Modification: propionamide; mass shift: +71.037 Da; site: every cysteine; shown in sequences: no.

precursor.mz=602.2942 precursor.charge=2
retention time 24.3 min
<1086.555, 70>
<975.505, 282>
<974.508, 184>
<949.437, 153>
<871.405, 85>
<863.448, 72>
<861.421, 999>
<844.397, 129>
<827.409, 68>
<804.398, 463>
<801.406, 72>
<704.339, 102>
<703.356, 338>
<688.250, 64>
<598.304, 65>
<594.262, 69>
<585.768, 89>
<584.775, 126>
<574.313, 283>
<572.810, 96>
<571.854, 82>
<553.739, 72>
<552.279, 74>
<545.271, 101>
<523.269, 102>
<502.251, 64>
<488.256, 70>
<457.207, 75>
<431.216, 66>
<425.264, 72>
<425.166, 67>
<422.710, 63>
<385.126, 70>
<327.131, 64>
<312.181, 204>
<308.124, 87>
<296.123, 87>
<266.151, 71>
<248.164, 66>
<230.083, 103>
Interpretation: NDLGTEYVHR - secure
Formula: C51H78N16O18
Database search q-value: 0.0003
Peptide ends: one end was not made by the enzyme
What each peak is: y2 at 312.181, y7++ at 431.216, y9++ at 545.271, y4 at 574.313, y5 at 703.356, y6 at 804.398, y7-NH3 at 844.397, y7 at 861.421, y8 at 974.508

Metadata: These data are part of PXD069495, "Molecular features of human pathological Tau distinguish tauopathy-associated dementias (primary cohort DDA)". The biological material was derived from Homo sapiens. Recorded for this sample: material: cerebral cortex; clinical group: chronic traumatic encephalopathy; extract: sarkosyl-insoluble fraction. Proteins were subjected to digestion with trypsin. Note that the instrument was timsTOF Pro.